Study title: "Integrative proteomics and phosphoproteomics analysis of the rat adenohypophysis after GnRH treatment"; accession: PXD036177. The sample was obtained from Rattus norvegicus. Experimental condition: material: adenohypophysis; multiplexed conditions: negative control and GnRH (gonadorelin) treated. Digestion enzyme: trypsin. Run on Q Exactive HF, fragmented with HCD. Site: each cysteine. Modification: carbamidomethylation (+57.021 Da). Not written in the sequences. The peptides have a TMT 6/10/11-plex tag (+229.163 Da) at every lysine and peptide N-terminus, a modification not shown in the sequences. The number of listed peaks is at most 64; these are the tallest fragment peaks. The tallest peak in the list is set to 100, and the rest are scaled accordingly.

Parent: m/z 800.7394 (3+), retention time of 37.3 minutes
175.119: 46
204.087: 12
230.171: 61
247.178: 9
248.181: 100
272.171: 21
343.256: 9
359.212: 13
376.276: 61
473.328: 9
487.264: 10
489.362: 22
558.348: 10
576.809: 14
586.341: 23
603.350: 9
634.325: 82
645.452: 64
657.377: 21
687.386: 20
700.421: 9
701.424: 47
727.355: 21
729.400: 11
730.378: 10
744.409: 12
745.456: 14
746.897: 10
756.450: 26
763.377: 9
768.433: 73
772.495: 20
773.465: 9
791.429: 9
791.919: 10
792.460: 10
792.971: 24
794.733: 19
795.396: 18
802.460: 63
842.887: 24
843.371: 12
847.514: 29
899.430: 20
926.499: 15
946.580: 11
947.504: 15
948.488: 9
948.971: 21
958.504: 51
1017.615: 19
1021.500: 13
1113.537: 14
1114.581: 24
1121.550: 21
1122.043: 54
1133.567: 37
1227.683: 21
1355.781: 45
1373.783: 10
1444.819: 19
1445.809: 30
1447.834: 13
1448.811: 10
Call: EFKCEDGEACIVLSER
Conf.: 99%
PTMs: only the fixed ones | Molecular formula: C96[13C]8H168N24[15N]2O34S2 | Theoretical neutral mass: 2399.1867 Da | Error: +4.0 ppm | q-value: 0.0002 | Observed mass: 2399.196 Da
Annotation: {"175.119": "y1", "230.171": "whole tag", "359.212": "b1", "576.809": "b5^2+", "603.350": "y5", "634.325": "b6^2+", "727.355": "b8^2+", "794.733": "precursor-H2O^3+", "842.887": "b10^2+", "899.430": "b11^2+", "947.504": "y8", "948.971": "b12^2+", "1021.500": "y15^2+", "1113.537": "b15^2+", "1133.567": "y10"}